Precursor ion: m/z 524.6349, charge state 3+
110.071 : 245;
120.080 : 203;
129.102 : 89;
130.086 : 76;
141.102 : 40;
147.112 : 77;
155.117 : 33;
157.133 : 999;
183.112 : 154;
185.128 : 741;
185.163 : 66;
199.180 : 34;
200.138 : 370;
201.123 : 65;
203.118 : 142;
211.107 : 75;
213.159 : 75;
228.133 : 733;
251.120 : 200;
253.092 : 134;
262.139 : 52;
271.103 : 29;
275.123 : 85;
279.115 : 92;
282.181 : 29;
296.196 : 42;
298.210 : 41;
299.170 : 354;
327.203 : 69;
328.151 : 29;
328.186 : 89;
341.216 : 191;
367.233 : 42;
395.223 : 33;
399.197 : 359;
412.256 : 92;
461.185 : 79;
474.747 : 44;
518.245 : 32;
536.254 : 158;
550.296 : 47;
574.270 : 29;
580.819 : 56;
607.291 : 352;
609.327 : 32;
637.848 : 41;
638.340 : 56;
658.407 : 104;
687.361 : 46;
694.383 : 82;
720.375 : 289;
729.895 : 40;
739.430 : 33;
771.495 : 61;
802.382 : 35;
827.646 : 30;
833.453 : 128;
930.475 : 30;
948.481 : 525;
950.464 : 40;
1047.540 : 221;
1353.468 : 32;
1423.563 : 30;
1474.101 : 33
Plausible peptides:
1. IALNLVDIIAHHDK 0.99
Modifications: none | Bonds covered: 13 of 13 | Precursor neutral mass: 1570.883 Da | Order not fixed by the main ion series: none
Matched peaks: immonium H (110.07); y1-H2O (129.10); y1-NH3 (130.09); y1 (147.11); a2 (157.13); b2 (185.13); internal LV-CO (185.16); internal LN-CO (200.14); internal LV (213.16); internal LN (228.13); internal HD (253.09); y2 (262.14); internal HH (275.12); b3 (298.21); internal ALN (299.17); internal NLV (327.20); internal LVD (328.19); internal LNL (341.22); b4-NH3 (395.22); y3 (399.20); b4 (412.26); internal AHHD (461.19); y8 2+ (474.75); y4-H2O (518.25); y4 (536.25); y10 2+ (580.82); y5 (607.29); y11 2+ (637.85); y12 2+ (694.38); y6 (720.38); y13 2+ (729.90); b7 (739.43); y7 (833.45); y8-H2O (930.48); y8 (948.48); y9 (1047.54)

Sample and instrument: Digestion protease: trypsin. For these measurements the instrument was Q Exactive. Where isotope peaks gave a fragment's charge, it was converted to its singly charged m/z.